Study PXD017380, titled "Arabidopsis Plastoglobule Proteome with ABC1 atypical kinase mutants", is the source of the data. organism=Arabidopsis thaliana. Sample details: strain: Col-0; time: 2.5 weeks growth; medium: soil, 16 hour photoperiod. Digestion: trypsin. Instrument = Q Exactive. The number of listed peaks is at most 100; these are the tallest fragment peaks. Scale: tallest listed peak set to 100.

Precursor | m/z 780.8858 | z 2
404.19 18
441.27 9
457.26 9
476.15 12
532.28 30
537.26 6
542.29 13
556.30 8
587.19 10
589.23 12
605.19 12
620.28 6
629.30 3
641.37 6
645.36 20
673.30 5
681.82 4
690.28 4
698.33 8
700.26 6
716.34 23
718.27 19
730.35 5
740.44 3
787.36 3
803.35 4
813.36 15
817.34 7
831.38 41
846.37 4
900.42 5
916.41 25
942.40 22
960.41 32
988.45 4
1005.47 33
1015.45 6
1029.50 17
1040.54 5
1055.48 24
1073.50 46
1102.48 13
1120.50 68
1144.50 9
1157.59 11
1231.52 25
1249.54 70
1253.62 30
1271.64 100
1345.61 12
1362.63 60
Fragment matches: 532.28: y5; 645.36: y6 +L; 1005.47: y9 +C[+71.0371]GE; 1120.50: y10 +D; 1249.54: y11 +E; 1362.63: y12 +I; 681.82: y12++; 441.27: b4; 556.30: b5 +D; 730.35: b6 +C[+71.0371]; 916.41: b8 +GE; 1029.50: b9 +L; 1157.59: b10 +K; 1271.64: b11 +N; 988.45: y9-NH3; 1102.48: y10-H2O; 1231.52: y11-H2O; 1345.61: y12-NH3; 673.30: y12-NH3++; 1253.62: b11-H2O; 476.15: int EDC[+71.0371]G
Best candidate: VVIEDC[+71.0371]GELKNPSS
Probability: 0.75
Neutral mass: 1559.757 Da